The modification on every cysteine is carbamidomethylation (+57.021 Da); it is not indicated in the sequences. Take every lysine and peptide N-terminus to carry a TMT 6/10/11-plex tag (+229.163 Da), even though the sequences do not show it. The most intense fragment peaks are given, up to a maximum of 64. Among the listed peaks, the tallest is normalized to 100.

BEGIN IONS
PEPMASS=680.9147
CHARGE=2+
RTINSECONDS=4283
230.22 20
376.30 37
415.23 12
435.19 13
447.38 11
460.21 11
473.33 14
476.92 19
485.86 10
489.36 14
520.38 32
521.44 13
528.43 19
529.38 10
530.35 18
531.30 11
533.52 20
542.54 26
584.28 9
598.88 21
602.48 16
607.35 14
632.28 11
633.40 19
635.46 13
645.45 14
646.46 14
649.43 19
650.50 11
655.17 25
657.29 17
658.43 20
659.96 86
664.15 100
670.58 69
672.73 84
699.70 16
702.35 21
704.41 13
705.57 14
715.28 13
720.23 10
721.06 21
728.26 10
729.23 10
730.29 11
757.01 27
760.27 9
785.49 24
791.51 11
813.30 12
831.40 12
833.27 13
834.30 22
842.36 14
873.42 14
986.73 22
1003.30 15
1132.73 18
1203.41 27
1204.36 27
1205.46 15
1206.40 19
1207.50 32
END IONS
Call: NAIEALGSK (prob. 80%); or LGQEATVGK (prob. 15%)
The fragments do not clearly separate these candidates.
Identified fragments for the first candidate: 376.30 y1 | 415.23 b2 | 520.38 y3 | 521.44 y3 M+1 | 528.43 b3 | 633.40 y4 | 657.29 b4 | 672.73 parent-NH3²⁺ | 704.41 y5 | 728.26 b5

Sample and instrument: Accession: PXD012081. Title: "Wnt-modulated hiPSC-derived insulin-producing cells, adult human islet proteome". The sample derives from Homo sapiens. Conditions of this sample: run type: fraction series; material: hiPSC-derived pancreatic endocrine cells and adult pancreatic islets (mixed in TMT pool); extract: basic pH reversed-phase peptide fraction. Digestion of the proteins employed trypsin. MS/MS on Orbitrap Fusion, fragmentation by CID. Low-resolution MS/MS; allow 0.5 m/z on fragment masses.